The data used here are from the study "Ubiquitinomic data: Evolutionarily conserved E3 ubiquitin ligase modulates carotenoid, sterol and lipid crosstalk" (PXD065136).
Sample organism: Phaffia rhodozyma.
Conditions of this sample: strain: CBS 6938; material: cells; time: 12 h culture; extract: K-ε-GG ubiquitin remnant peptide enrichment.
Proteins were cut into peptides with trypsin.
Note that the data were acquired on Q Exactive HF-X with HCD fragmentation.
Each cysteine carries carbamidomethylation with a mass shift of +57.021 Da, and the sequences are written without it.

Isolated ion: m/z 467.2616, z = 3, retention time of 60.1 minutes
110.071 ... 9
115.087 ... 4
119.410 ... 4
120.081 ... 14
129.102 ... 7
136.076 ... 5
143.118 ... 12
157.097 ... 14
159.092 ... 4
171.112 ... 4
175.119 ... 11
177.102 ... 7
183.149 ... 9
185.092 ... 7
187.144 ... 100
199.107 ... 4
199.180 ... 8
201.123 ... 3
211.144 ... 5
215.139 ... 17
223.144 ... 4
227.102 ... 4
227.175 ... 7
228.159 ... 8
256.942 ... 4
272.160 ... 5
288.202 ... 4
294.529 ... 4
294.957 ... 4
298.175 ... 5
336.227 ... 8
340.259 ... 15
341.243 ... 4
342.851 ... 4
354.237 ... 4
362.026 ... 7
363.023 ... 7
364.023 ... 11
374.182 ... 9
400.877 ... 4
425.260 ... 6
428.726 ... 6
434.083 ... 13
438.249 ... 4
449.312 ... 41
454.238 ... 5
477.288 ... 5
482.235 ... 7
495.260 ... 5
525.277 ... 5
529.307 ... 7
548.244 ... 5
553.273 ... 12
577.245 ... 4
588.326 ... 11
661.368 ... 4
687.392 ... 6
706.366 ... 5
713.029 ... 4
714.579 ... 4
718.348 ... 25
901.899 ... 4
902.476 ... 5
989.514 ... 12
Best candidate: SPIISSQVYHLR
Match probability: 99%
Chemical formula: C63H102N18O18
Error: +0.7 ppm
Backbone bonds with an ion: 10 of 11
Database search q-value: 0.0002
Species: Phaffia rhodozyma
Order taken from the database: S6-Q7
Fragment assignments: y(1) 175.12; y(2) 288.20; y(3) 425.26; y(4) 588.33; y(5) 687.39; y(7) 902.48; y(8) 989.51; y(8)++ 495.26; y(11)+++ 438.25; b(2) 185.09; b(3) 298.18; a(2) 157.10; imm. H 110.07; imm. Y 136.08